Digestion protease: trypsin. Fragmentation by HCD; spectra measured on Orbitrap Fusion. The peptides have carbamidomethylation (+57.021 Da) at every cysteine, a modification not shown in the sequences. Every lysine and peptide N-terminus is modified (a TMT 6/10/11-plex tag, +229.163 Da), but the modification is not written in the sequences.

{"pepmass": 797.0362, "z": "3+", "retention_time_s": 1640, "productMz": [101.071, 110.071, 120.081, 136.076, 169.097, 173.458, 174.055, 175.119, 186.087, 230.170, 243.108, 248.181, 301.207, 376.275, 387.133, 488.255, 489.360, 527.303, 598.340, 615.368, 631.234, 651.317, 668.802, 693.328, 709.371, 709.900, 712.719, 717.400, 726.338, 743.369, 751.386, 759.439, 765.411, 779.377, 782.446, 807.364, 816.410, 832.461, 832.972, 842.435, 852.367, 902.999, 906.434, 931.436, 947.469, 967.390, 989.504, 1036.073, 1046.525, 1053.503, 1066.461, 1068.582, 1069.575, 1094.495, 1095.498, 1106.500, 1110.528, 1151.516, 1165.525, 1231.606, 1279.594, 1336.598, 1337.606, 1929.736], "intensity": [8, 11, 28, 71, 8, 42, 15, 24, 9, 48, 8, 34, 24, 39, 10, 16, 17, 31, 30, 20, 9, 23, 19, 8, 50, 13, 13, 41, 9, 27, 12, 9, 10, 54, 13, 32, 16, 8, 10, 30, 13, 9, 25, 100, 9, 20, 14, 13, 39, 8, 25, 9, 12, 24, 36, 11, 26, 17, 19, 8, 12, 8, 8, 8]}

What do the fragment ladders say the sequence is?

Neutral mass 2388.087 Da (precursor m/z 797.0362, 3+).

y-ion series, C-terminus onward, starting at 19.018 (water plus a proton):
y1 175.119: +156.101 = R
y? 693.328: +518.209 = an unassigned stretch
y? 807.364: +114.036 = N
y? 906.434: +99.070 = V
y? 1053.503: +147.069 = F
y? 1110.528: +57.025 = G
Last y ion to whole peptide (MH+): 1278.57 = an unassigned stretch

b series, reading in from the N-terminus, initial value a proton (1.007):
b1 301.207: +300.200 = A with the terminal +229.16
b3 527.303: +226.096 = possibly E + P (order not shown)
b4 598.340: +71.037 = A
b? 816.410: +218.070 = possibly A + M(+15.99), or M + S (order not shown)
b? 931.436: +115.026 = D
b? 1094.495: +163.059 = Y
b? 1151.516: +57.021 = G
b? 1336.598: +185.082 = possibly A + N, or G + Q (order not shown)

b 1151.516 plus y 1110.528 differs from the neutral mass plus two protons by 128.06 = Q

These singly charged ions give only part of the sequence: A<gap 226.096>A<gap 218.070>DYGQGFVN<gap 518.209>R.

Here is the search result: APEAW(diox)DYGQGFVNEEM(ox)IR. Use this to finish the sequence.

- PE: calculated 226.095, observed 226.096
- W(diox): calculated 218.069, observed 218.070
- EEM(ox)I: calculated 518.205, observed 518.209
Its calculated mass is 2388.090 Da, and the precursor gives 2388.087.

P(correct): 90%
Annotation: 101.07 Q immonium, 120.08 F immonium, 136.08 Y immonium, 175.12 y1, 230.17 cleaved tag, 243.11 internal GQG, 301.21 b1, 527.30 b3, 598.34 b4, 631.23 internal PEAW(diox)D, 693.33 y5, 743.37 y6-64, 807.36 y6, 816.41 b5, 842.44 y7-64, 906.43 y7, 931.44 b6, 989.50 y8-64, 1046.53 y9-64, 1053.50 y8, 1094.50 b7, 1110.53 y9, 1151.52 b8, 1231.61 y11-64, 1336.60 b10, 1337.61 b10 13C